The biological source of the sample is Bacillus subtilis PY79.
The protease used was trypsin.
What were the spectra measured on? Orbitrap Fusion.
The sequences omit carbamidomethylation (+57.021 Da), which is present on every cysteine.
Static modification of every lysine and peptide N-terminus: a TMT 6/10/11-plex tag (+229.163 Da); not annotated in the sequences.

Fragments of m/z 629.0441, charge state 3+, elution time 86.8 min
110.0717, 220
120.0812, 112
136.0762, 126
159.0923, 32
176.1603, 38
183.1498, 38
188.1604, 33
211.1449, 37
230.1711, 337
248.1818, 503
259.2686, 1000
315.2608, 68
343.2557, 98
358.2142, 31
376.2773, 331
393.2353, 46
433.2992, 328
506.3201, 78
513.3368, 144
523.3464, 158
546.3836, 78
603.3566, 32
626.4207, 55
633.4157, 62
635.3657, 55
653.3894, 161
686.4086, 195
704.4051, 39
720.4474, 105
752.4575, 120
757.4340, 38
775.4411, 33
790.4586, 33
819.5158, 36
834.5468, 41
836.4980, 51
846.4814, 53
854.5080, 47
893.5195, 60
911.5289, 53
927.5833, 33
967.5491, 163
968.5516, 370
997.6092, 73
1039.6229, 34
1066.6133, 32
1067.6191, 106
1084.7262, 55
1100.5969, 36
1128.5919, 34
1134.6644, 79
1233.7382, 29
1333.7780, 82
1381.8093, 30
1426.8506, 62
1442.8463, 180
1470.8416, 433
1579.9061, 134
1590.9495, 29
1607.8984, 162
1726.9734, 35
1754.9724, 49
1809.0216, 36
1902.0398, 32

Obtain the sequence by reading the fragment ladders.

At charge 3+, a precursor m/z of 629.0441 gives a neutral mass of 1884.110 Da.

y series, read from the C-terminus, starting from water plus a proton (19.018):
y1 376.2773: +357.2595 = K(+229.16)
y2 433.2992: +57.0219 = G
y3 546.3836: +113.0844 = L/I
y4 633.4157: +87.0321 = S
y5 720.4474: +87.0317 = S
y6 819.5158: +99.0684 = V
Remaining mass between the last y ion and MH+: 1065.60 = an unassigned stretch

In the b series, reading runs from the N-terminus and begins at a proton (1.007):
b1 393.2353: +392.2280 = Y with the terminal +229.16
b2 506.3201: +113.0848 = L/I
b3 653.3894: +147.0693 = F
b4 752.4575: +99.0681 = V
b 967.5491: +215.0916 = a gap, perhaps N + T, or Q + S
b 1066.6133: +99.0642 = V

Combined: YLFV<gap 215.0916>VVSSLGK. These steps give only the mass of each gap. Any L could be I.

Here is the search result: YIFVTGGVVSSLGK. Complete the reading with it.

215.0916: TGG, 215.091 by calculation
Peptide mass: 1884.113 Da (calculated).

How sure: 0.99
Peaks accounted for: F immonium = 120.08 | Y immonium = 136.08 | tag ion = 230.17 | y1 = 376.28 | b1 = 393.24 | y2 = 433.30 | b2 = 506.32 | y3 = 546.38 | y4 = 633.42 | b3 = 653.39 | y5 = 720.45 | b4 = 752.46 | y6 = 819.52 | b7 = 967.55 | b8 = 1066.61